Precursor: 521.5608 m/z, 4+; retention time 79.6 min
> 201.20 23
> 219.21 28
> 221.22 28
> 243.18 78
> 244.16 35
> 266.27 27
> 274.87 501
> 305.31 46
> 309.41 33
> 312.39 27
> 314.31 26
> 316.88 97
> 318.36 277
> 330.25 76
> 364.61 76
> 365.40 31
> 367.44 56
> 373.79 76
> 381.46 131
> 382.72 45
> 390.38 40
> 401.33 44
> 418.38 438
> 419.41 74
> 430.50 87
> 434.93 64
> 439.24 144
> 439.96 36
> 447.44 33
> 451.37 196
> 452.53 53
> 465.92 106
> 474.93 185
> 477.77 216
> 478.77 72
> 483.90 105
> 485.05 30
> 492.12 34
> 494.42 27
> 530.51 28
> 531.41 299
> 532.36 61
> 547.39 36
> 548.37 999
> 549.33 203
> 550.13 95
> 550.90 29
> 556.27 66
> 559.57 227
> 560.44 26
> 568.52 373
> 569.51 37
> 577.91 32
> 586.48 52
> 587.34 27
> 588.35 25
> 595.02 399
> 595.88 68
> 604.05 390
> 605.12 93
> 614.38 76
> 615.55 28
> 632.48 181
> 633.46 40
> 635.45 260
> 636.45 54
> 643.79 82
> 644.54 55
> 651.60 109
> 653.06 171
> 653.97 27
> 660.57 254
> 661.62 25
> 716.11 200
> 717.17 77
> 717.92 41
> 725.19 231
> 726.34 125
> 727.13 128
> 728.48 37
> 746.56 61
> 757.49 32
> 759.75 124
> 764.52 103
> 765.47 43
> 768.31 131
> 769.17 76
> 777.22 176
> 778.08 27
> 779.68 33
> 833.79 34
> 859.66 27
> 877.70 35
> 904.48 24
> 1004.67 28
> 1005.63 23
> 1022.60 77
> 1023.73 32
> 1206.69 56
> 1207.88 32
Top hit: [+304.2054]-ILTFDQLALESPK[+304.2054]
Confidence in the match: secure, 99%
Calculated monoisotopic mass: 2082.2186 Da
Error: -2.2 ppm
Matched intensity: 66%
Backbone bonds with an ion: 11 of 12
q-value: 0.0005
Source protein: Large ribosomal subunit protein eL18 (Rpl18, P12001)
Location: 120-132
Observed mass: 2082.214 Da
Identified fragments: 274.87 [y2++] | 316.88 [b3++] | 318.36 [y3++] | 418.38 [b1] | 419.41 [b1 isotope] | 451.37 [y1] | 452.53 [y1 isotope] | 465.92 [y6-H2O++] | 474.93 [y6++] | 531.41 [b2 or y7++] | 548.37 [y2] | 549.33 [y2 isotope] | 559.57 [b7-H2O++] | 568.52 [b7++] | 595.02 [b8-H2O++] | 604.05 [b8++] | 632.48 [b3] | 633.46 [b3 isotope] | 635.45 [y3] | 636.45 [y3 isotope] | 651.60 [b9-H2O++] | 653.06 [y9++] | 660.57 [b9++] | 716.11 [b10-H2O++] | 725.19 [b10++] | 759.75 [b11-H2O++] | 764.52 [y4] | 765.47 [y4 isotope] | 777.22 [y11++] | 779.68 [b4] | 1022.60 [b6] | 1023.73 [b6 isotope] | 1206.69 [b8] | 1207.88 [b8 isotope]

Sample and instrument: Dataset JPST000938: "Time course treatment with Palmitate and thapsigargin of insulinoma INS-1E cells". The sample was prepared from Rattus rattus. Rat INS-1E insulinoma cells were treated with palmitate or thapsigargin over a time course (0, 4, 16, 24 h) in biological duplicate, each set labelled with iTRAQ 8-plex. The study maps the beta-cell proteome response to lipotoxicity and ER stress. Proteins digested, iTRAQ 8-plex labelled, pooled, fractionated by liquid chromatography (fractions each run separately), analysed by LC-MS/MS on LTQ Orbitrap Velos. Sample details: material: INS-1E insulinoma cells; strain: INS-1E. Protease: trypsin. Spectra from LTQ Orbitrap Velos, fragmentation method CID. MS2 resolution: low (0.5 m/z tolerance).